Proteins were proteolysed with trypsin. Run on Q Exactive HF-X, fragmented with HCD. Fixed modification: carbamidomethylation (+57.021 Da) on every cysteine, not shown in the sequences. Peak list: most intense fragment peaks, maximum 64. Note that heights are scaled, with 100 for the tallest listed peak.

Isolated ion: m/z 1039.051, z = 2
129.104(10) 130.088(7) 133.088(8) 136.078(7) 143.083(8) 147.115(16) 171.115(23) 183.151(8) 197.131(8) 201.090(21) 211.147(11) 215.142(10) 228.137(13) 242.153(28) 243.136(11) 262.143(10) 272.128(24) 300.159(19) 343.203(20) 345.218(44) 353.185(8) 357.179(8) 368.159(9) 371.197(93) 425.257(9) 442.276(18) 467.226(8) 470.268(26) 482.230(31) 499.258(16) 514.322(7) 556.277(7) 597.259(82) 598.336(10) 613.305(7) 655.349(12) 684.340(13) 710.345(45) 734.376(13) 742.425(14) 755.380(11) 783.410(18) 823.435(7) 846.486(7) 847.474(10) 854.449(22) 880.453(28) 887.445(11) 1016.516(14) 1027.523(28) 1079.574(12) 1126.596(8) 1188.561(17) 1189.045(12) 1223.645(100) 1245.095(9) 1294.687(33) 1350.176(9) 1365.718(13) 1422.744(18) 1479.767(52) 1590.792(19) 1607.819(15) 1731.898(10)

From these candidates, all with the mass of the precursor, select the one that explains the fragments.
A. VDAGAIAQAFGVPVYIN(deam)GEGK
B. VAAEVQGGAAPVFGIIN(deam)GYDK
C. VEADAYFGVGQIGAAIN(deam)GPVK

VAAEVQGGAAPVFGIIN(deam)GYDK, listed as B. The b and y ion matches total 3 for A, 22 for B and 2 for C.

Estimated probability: 99%
Assignments: y11 1223.645 | b4 371.197 | y5 597.259 | y15 1479.767 | y6 710.345 | y12 1294.687 | y4 482.230 | y8 880.453 | y9 1027.523 | b3 242.153 | b5 470.268 | internal AAE 272.128 | b2 171.115 | b10 854.449 | internal AE 201.090 | a4 343.203 | internal AEV 300.159 | y16-NH3 1590.792 | y14 1422.744 | b9 783.410 | y1 147.115 | y16 1607.819 | internal VQ 228.137 | y13 1365.718 | b7 655.349 | y1-H2O 129.104 | y2 262.143 | internal PV 197.131 | internal AA 143.083 | b4-H2O 353.185 | internal EVQ 357.179 | y10 1126.596 | Y immonium 136.078 | y7 823.435 | y1-NH3 130.088